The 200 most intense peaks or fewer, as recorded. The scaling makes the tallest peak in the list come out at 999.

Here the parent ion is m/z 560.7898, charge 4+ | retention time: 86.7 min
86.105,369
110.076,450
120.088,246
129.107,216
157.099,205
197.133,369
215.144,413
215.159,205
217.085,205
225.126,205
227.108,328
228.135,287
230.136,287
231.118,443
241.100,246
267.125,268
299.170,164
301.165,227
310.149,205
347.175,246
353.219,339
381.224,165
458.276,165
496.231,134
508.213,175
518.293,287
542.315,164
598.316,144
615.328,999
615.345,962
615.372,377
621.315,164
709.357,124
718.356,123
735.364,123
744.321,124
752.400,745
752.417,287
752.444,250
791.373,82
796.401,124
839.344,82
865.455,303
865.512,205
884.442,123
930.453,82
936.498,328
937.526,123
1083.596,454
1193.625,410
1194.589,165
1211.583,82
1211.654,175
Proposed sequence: EIGVDTGGSNVQFAIHPETLR
How sure: 90%
Modifications: none | Molecular formula: C97H154N28O33 | Backbone bonds with an ion: 8 of 20 | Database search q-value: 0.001 | Observed mass: 2239.130 Da | Order taken from the database: E1-N10, E18-R21
Peaks accounted for: y5+ 615.345 | y6+ 752.400 | y9+ 1083.596 | a2+ 215.144 | y10-H2O+ 1193.625 | y8+ 936.498 | y4+ 518.293 | QFA internal 347.175 | b2-H2O+ 225.126 | y7+ 865.512 | y10+ 1211.654 | b4-H2O+ 381.224 | y10-NH3+ 1194.589 | y5-H2O++ 299.170 | y9++ 542.315 | y5-NH3+ 598.316 | b5-H2O+ 496.231 | y6-NH3+ 735.364 | b10+ 930.453

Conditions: Recorded for this sample: organism: Helicobacter pylori. Proteins were cut into peptides with trypsin.